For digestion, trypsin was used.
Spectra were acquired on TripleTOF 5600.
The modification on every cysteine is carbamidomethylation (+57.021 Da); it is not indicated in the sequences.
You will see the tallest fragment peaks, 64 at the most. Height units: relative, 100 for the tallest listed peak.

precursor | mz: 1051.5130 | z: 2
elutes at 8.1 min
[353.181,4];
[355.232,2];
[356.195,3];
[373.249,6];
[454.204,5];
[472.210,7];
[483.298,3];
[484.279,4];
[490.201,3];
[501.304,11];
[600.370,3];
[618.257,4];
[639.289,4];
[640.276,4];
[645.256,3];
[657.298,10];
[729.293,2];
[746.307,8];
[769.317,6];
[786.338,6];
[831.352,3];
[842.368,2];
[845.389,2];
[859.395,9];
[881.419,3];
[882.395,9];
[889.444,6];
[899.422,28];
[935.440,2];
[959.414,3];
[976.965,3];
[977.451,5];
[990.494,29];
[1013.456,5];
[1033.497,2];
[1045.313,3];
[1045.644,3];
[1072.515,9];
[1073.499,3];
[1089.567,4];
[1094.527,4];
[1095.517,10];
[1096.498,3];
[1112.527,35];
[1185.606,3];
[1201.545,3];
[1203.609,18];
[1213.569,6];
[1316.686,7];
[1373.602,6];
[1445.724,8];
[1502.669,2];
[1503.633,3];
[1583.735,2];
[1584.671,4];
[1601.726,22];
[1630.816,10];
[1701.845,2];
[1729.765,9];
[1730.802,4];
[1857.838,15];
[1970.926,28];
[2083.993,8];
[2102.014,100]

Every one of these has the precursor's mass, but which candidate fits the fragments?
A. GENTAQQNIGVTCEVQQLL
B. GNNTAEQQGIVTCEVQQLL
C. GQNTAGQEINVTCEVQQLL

Option C: GQNTAGQEINVTCEVQQLL. Totals of matched b and y ions: 15 for A, 15 for B and 24 for C.

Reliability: high, 99%
Assignments: 373.249: y3, 501.304: y4, 600.370: y5, 889.444: y7, 990.494: y8, 1089.567: y9, 1203.609: y10, 1316.686: y11, 1445.724: y12, 1630.816: y14, 1701.845: y15, 472.210: b5, 657.298: b7, 786.338: b8, 899.422: b9, 1013.456: b10, 1112.527: b11, 1213.569: b12, 1373.602: b13, 1502.669: b14, 1601.726: b15, 1729.765: b16, 1857.838: b17, 1970.926: b18, 355.232: y3-18, 484.279: y4-17, 1072.515: y9-17, 1185.606: y10-18, 454.204: b5-18, 639.289: b7-18, 640.276: b7-17, 769.317: b8-17, 881.419: b9-18, 882.395: b9-17, 1094.527: b11-18, 1095.517: b11-17, 1583.735: b15-18, 1584.671: b15-17, 2102.014: prec, 356.195: int. VQQ